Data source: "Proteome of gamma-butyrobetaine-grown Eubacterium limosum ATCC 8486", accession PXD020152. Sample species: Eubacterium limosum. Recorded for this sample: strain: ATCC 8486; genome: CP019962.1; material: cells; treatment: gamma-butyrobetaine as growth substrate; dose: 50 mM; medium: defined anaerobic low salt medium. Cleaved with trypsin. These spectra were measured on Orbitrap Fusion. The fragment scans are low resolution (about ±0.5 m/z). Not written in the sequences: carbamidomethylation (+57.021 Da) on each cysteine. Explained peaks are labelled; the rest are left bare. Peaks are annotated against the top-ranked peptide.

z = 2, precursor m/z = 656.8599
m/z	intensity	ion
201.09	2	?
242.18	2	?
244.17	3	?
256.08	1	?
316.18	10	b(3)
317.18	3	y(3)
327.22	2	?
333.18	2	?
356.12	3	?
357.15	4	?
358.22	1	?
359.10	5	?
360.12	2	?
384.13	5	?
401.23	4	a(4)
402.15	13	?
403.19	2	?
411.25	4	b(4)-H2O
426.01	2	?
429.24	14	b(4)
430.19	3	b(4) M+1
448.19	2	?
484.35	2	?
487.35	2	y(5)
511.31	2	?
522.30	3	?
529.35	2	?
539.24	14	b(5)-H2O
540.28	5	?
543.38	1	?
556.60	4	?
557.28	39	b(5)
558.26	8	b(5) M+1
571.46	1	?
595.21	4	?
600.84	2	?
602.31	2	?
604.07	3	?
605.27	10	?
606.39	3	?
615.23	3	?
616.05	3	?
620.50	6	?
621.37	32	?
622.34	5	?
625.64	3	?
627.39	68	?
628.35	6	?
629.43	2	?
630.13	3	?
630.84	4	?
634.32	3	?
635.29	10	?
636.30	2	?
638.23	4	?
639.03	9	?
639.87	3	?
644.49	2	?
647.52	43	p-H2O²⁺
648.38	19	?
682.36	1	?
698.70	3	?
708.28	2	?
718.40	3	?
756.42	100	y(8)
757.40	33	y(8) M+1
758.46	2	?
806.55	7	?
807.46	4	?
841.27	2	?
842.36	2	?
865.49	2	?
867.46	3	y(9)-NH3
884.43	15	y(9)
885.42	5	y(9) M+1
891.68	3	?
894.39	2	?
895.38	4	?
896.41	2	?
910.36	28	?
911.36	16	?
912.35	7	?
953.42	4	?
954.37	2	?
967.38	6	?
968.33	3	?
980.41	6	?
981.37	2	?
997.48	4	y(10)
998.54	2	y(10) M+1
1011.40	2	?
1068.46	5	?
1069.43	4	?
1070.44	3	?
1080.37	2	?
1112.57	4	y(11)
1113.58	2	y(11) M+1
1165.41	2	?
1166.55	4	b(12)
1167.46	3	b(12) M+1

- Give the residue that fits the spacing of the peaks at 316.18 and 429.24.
  Gap 113.06: leucine or isoleucine (L/I), residue mass 113.08.

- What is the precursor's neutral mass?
  It is 1311.705 Da, since (m/z − 1.00728) × 2 gives that value.

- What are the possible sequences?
  SLDLQPGDVAGIK - 99%